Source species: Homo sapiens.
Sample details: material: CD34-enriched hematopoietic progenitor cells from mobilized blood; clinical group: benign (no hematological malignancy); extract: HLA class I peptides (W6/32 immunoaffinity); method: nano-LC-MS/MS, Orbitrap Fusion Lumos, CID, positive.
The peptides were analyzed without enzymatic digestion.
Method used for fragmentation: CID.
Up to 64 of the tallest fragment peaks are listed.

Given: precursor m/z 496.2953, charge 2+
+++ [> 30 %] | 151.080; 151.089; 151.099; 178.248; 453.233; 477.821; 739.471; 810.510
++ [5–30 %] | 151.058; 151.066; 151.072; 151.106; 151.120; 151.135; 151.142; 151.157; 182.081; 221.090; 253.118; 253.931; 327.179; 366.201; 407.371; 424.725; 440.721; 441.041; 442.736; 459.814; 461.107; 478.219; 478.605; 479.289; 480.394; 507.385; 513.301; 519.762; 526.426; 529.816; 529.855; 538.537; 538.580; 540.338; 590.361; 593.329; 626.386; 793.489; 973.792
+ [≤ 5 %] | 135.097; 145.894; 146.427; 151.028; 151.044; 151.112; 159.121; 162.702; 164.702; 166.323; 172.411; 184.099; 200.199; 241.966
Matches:
1. LTAINLLAY (0.95)
Modifications: none
Chemical formula: C47H78N10O13
Calculated monoisotopic mass: 990.5750 Da
Share of listed intensity explained: 21%
From protein: Myeloid-associated differentiation marker (MYADM, Q96S97)
Protein positions: 299-307
Taxon: Homo sapiens
Measured neutral mass: 990.576 Da
Residues the ladder does not order: L1-I4
Annotated peaks:
m/z 182.081: y(1)
m/z 253.118: y(2)
m/z 366.201: y(3)
m/z 479.289: y(4)
m/z 513.301: b(5)
m/z 593.329: y(5)
m/z 626.386: b(6)
m/z 739.471: b(7)
m/z 810.510: b(8)